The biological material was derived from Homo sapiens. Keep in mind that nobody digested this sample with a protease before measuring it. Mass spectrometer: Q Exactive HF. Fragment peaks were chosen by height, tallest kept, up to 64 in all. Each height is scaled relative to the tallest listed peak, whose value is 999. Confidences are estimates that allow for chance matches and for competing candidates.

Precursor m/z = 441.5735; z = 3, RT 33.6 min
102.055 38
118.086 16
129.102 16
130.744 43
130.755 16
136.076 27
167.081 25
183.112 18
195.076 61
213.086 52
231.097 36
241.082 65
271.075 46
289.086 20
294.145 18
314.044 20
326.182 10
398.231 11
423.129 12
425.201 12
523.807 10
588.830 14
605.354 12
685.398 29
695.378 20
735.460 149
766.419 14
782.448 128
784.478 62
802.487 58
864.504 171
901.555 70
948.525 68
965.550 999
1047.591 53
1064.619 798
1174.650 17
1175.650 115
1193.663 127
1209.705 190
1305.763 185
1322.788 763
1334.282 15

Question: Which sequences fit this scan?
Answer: EEVTELRRKY - 99%

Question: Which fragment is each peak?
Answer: a1 (102.055), imm Y (136.076), a2 (231.097), b2-H2O (241.082), y8-H2O++ (523.807), y4-NH3 (605.354), y5 (735.460), y6 (864.504), y7-NH3 (948.525), y7 (965.550), y8-NH3 (1047.591), y8 (1064.619), y9-H2O (1175.650), y9 (1193.663)

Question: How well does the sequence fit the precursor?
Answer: -0.3 ppm, based on a calculated m/z of 441.5736.

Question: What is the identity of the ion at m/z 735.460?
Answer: The signal at m/z 735.460 corresponds to y5, namely the last 5 residues (LRRKY), charge 1+.

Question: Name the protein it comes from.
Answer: RNA-binding protein 26 (RBM26, Q5T8P6), residues 829 to 838.

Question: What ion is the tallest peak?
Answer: That peak, m/z 965.550, is y7: the last 7 residues (TELRRKY), charge 1+.